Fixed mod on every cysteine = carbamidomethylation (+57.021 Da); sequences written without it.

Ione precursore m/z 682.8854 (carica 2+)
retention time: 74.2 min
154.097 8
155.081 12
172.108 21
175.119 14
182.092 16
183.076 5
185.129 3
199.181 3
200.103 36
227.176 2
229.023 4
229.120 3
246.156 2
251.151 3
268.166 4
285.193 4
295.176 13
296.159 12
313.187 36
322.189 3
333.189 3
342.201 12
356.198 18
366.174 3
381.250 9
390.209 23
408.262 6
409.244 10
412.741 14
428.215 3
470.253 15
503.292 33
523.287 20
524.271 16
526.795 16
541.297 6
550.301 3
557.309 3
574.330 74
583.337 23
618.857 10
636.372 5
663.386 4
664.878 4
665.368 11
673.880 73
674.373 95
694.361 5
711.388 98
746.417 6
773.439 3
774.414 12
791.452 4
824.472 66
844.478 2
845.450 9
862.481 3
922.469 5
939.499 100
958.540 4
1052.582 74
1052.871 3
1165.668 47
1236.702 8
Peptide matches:
#1 QALLDLHALGSAR 0.99
Mods: none
Elemental formula: C59H101N19O18
Theoretical neutral mass: 1363.7572 Da
Mass error: -0.7 ppm
Matched intensity: 93%
Cleavages seen: 12 of 12
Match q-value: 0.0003
Protein match: Ferritin light chain (FTL, P02792)
Protein positions: 109-121
Neutral mass: 1363.756 Da
Cleavage: one end was not made by the enzyme
Order taken from the database: none
Fragment assignments: 939.499 (y9), 711.388 (y7), 674.373 (prec-NH3²⁺), 1052.582 (y10), 574.330 (y6), 673.880 (prec-H2O²⁺), 824.472 (y8), 1165.668 (y11), 313.187 (b3), 200.103 (b2), 503.292 (y5), 390.209 (y4), 583.337 (y11²⁺), 172.108 (a2), 523.287 (b5-H2O), 356.198 (y7²⁺), 182.092 (b2-H2O), 526.795 (y10²⁺), 524.271 (b5-NH3), 470.253 (y9²⁺), 412.741 (y8²⁺), 175.119 (y1), 295.176 (b3-H2O), 342.201 (LLD internal), 296.159 (b3-NH3), 774.414 (b7-NH3), 618.857 (y12²⁺), 409.244 (b4-NH3), 845.450 (b8-NH3), 1236.702 (y12), 408.262 (b4-H2O), 541.297 (b5), 922.469 (y9-NH3), 636.372 (b6-H2O), 694.361 (y7-NH3), 183.076 (b2-NH3), 958.540 (b9-NH3), 285.193 (a3), 251.151 (LH internal), 333.189 (y3), 322.189 (LHA internal), 862.481 (b8), 185.129 (AL internal), 557.309 (y6-NH3), 199.181 (LL-CO internal), 366.174 (DLH internal), 229.120 (LD internal), 227.176 (LL internal), 246.156 (y2)

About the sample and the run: This sample is of Homo sapiens origin. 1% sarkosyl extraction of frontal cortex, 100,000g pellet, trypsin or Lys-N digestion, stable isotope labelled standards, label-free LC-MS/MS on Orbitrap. Experimental condition: material: frontal cortex; clinical group: Alzheimer's disease. Digestion of the proteins employed trypsin. The instrument was Orbitrap Eclipse, and the fragmentation method was HCD.